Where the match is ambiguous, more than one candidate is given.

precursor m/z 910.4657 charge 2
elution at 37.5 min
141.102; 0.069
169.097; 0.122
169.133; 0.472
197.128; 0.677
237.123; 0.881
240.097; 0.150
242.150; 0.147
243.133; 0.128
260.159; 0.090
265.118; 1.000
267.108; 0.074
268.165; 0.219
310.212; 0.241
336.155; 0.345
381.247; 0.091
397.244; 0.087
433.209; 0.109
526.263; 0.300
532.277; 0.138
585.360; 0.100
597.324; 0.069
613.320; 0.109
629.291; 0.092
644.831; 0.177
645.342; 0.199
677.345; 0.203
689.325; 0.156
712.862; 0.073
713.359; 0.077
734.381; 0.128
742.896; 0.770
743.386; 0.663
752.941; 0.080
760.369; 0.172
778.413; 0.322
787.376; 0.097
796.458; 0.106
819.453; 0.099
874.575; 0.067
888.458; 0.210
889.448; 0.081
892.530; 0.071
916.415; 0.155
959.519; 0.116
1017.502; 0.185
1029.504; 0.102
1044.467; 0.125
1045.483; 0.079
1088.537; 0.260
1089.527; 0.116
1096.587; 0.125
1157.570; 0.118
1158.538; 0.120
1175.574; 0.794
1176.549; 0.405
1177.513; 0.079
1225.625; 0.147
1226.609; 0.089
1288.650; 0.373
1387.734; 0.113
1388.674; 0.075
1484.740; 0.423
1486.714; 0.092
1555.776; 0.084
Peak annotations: int AP-CO = 141.102 | int AP = 169.097 | int PV-CO = 169.133 | int PV = 197.128 | a2 = 237.123 | y2-H2O = 242.150 | y2-NH3 = 243.133 | y2 = 260.159 | b2 = 265.118 | int HE = 267.108 | int APV = 268.165 | int PVI = 310.212 | b3 = 336.155 | int APVI = 381.247 | int PVIS = 397.244 | b4 = 433.209 | y4 = 526.263 | b5 = 532.277 | int PVISAE = 597.324 | y11²⁺ = 644.831 | y5 = 689.325 | y13-NH3²⁺ = 734.381 | y13²⁺ = 742.896 | y6 = 760.369 | y14²⁺ = 778.413 | y7 = 888.458 | y8 = 1017.502 | y9 = 1088.537 | y10-H2O = 1157.570 | y10-NH3 = 1158.538 | y10 = 1175.574 | y11 = 1288.650 | y12 = 1387.734
Top hit: TYAPVISAEKAYHEQL
Certainty: near certain, 99%
Modified residues: none; Calculated monoisotopic mass: 1818.9152 Da; Intensity explained: 67%; Measured neutral mass: 1818.917 Da

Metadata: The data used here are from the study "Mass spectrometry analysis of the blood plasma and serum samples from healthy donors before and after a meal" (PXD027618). Taxonomy: Homo sapiens. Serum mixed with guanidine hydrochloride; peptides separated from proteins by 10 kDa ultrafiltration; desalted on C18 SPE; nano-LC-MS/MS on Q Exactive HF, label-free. Experimental condition: material: blood serum; clinical group: healthy; extract: endogenous peptides (below 10 kDa ultrafiltrate, C18 desalted). No enzymatic digestion preceded the measurement of these peptides. The instrument in this experiment was Q Exactive HF.